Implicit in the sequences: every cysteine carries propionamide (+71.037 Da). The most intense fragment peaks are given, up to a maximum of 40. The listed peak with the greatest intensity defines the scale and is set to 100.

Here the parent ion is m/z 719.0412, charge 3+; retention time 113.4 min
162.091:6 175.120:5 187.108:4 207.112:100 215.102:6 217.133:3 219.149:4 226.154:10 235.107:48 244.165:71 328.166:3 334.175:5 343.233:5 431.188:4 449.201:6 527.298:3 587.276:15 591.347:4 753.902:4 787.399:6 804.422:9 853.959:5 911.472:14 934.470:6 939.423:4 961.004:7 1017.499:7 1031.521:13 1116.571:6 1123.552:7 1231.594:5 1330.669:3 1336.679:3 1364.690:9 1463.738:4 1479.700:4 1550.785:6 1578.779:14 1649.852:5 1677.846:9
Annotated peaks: y2 +PK at 244.165; y3 +V at 343.233; y5 +TF at 591.347; y13++ at 753.902; y14++ +T at 804.422; y15++ +V at 853.959; y16++ +D at 911.472; y17++ +V at 961.004; b2 +SF at 235.107; b3 +V at 334.175; b4 +D at 449.201; y2-H2O at 226.154; b4-H2O at 431.188; a2 at 207.112; int VD-CO at 187.108; int VD at 215.102
Top hit: SFVDVTGRPYVEVDTFVPK [confident]
Molecular formula: C100H151N23O30
Calculated monoisotopic mass: 2154.0997 Da
Backbone bonds with an ion: 8 of 18
Protein: Uncharacterized protein (PANT1444_LOCUS4317, A0A7S0E5Z5)
Residues: 72-90
Termini: one end was not made by the enzyme
Stretches of unproven order: S1-F2, G7-D14, T15-F16, P18-K19

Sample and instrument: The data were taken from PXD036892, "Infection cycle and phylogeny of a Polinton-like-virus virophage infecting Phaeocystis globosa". Sample details: method: Q Exactive HF. Protein digestion was performed with trypsin. The fragmentation method was HCD.